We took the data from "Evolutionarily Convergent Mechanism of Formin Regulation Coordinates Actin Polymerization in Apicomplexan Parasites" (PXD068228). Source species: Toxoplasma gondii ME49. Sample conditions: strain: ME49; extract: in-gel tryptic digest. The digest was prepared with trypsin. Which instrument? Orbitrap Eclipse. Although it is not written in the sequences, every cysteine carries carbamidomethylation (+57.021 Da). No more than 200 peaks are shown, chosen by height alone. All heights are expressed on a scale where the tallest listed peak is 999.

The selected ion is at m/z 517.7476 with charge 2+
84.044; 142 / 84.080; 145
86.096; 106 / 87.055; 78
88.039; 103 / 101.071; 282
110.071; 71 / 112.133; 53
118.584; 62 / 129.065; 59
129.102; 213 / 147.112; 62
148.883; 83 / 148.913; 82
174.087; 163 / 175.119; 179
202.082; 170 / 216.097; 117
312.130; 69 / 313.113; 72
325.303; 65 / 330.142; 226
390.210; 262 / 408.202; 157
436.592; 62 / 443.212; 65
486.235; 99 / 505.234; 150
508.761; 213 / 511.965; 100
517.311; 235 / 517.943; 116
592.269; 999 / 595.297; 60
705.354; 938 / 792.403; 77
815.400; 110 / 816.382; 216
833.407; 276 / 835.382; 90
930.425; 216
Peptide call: NSQLSDQSR
Est. probability: 99%
Mods: none | Monoisotopic mass: 1033.4789 Da | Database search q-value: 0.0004 | Precursor neutral mass: 1033.481 Da
Assignments: 84.04 [immonium Q-NH3], 86.10 [immonium L/I], 87.06 [a1+], 88.04 [immonium D], 101.07 [immonium Q], 174.09 [a2+], 175.12 [y1+], 202.08 [b2+], 216.10 [internal SQ], 312.13 [b3-H2O+], 313.11 [b3-NH3+], 330.14 [b3+], 390.21 [y3+], 408.20 [y7-H2O++], 505.23 [y4+], 592.27 [y5+], 705.35 [y6+], 815.40 [y7-H2O+], 816.38 [y7-NH3+], 833.41 [y7+]